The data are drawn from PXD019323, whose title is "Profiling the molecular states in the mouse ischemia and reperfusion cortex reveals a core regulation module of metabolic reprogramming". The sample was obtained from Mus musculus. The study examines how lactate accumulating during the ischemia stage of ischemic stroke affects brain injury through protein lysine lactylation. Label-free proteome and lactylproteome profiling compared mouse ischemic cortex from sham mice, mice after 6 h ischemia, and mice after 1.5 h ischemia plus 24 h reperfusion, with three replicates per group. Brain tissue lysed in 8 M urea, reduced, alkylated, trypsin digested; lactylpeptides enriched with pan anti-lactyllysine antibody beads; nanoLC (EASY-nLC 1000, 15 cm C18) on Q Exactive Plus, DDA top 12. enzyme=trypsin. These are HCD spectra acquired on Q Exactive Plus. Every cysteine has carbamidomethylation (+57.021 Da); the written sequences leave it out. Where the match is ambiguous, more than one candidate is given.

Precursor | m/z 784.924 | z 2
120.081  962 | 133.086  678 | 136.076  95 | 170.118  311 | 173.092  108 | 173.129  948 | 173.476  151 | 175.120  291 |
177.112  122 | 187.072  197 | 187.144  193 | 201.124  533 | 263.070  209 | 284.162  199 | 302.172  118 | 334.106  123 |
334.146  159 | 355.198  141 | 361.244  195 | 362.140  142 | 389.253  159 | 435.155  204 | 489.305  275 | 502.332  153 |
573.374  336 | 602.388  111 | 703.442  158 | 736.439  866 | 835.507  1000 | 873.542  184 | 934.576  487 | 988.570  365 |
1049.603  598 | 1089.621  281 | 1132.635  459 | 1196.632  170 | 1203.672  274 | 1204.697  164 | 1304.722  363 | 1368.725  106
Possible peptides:
  TVTAM(+15.99)DVVYALK(+86.04)R, probability 90%
Modifications: oxidation on M5 and hydroxyisobutyrylation on K12
Chemical formula: C69H117N17O22S
Calculated mass: 1567.8280 Da
Share of listed intensity explained: 64%
Bonds covered: 11 of 12
Peak annotations: 136.076 = imm Y, 173.092 = TA internal, 173.129 = a2, 175.120 = y1, 201.124 = b2, 263.070 = M(+15.99)D internal, 284.162 = b3-H2O, 302.172 = b3, 334.106 = AM(+15.99)D internal, 355.198 = b4-H2O, 362.140 = M(+15.99)DV internal, 389.253 = y2, 435.155 = TAM(+15.99)D internal, 502.332 = y3, 573.374 = y4, 736.439 = y5, 835.507 = y6, 934.576 = y7, 1049.603 = y8, 1132.635 = y9-CH4SO, 1196.632 = y9, 1203.672 = y10-CH4SO, 1304.722 = y11-CH4SO, 1368.725 = y11